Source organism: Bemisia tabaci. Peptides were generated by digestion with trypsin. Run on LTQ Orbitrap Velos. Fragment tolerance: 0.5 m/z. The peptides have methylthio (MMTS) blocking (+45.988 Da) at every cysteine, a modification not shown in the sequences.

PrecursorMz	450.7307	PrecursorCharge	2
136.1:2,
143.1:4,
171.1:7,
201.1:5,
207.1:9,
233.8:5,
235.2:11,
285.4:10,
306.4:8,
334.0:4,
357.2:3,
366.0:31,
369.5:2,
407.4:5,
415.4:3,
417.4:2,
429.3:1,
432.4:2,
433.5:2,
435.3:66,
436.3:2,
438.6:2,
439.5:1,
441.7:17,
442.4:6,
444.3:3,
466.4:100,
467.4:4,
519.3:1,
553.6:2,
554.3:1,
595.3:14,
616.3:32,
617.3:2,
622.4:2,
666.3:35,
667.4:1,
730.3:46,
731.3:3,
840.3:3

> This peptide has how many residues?
8 amino acid residues.

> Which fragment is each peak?
- 466.4: y4
- 233.8: y4++
- 595.3: y5
- 666.3: y6
- 334.0: y6++
- 415.4: y7++
- 235.2: b2
- 306.4: b3
- 435.3: b4
- 207.1: a2
- 441.7: parent-H2O++
- 136.1: immonium Y
- 436.3: b4 13C
- 467.4: y4 13C
- 667.4: y6 13C

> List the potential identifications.
AYAEPPPR
Estimated probability: 99%

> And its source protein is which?
NADH dehydrogenase [ubiquinone] iron-sulfur protein 5 (BEMITA_LOCUS10996, A0A9P0F521), residues 95 to 102.

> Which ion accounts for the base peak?
That's y4 at m/z 466.4, in other words the last 4 residues (PPPR), charge 1+.

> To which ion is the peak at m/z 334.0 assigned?
m/z 334.0 is assigned as y6++, that is, the last 6 residues (AEPPPR), charge 2+.